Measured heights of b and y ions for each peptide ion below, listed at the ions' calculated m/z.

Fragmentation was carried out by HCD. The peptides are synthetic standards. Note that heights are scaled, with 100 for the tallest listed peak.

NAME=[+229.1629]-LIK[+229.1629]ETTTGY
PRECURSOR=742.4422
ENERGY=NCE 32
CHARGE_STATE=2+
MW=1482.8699
182.081[9] (y1)
239.103[10] (y2)
340.150[7] (y3)
343.254[64] (b1)
441.198[3] (y4)
456.338[37] (b2)
471.823[65] (b4^2)
522.347[84] (b5^2)
572.871[100] (b6^2)
623.395[93] (b7^2)
651.905[76] (b8^2)
813.596[9] (b3)
942.639[13] (b4)
1028.546[34] (y7)
1043.687[10] (b5)
1141.630[43] (y8)
1144.734[7] (b6)

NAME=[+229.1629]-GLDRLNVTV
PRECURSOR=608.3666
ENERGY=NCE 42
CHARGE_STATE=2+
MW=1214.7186
118.086[11] (y1)
219.134[54] (y2)
287.192[20] (b1)
318.202[1] (y3)
336.206[58] (b4^2)
392.748[8] (b5^2)
400.276[42] (b2)
449.769[72] (b6^2)
499.303[14] (b7^2)
515.303[100] (b3)
549.827[23] (b8^2)
671.404[5] (b4)
701.430[46] (y6)
784.488[4] (b5)
816.457[6] (y7)
898.531[11] (b6)
929.541[5] (y8)

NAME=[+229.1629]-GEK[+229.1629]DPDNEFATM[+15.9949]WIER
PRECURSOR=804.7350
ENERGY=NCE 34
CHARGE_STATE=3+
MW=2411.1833
175.119[11] (y1)
304.162[1] (y2)
387.250[2] (b3^2)
416.234[3] (b2)
417.246[1] (y3)
444.763[100] (b4^2)
550.803[25] (b6^2)
603.325[2] (y4)
607.825[4] (b7^2)
672.346[7] (b8^2)
745.880[4] (b9^2)
781.399[4] (b10^2)
831.922[2] (b11^2)
851.408[1] (y6)
888.519[3] (b4)

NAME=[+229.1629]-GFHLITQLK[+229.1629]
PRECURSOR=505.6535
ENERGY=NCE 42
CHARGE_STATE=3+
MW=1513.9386
286.163[89] (b3^2)
287.192[10] (b1)
342.705[19] (b4^2)
376.276[51] (y1)
399.247[2] (b5^2)
434.260[74] (b2)
489.360[37] (y2)
571.319[100] (b3)
617.418[13] (y3)
684.403[11] (b4)
718.466[25] (y4)
797.487[1] (b5)
831.550[4] (y5)

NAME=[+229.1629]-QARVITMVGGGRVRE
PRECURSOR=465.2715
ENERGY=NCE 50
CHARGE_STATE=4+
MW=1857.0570
148.060[9] (y1)
293.187[100] (b3^2)
304.162[13] (y2)
342.721[33] (b4^2)
358.229[87] (b1)
365.701[6] (y7^2)
399.263[41] (b5^2)
403.230[22] (y3)
415.236[9] (y8^2)
429.266[58] (b2)
449.787[54] (b6^2)
480.756[8] (y9^2)
500.952[3] (y14^3)
515.307[12] (b7^2)
531.280[18] (y10^2)
559.331[13] (y4)
587.822[6] (y11^2)
650.374[5] (b11^2)
730.395[10] (y7)
829.464[4] (y8)
898.567[5] (b6)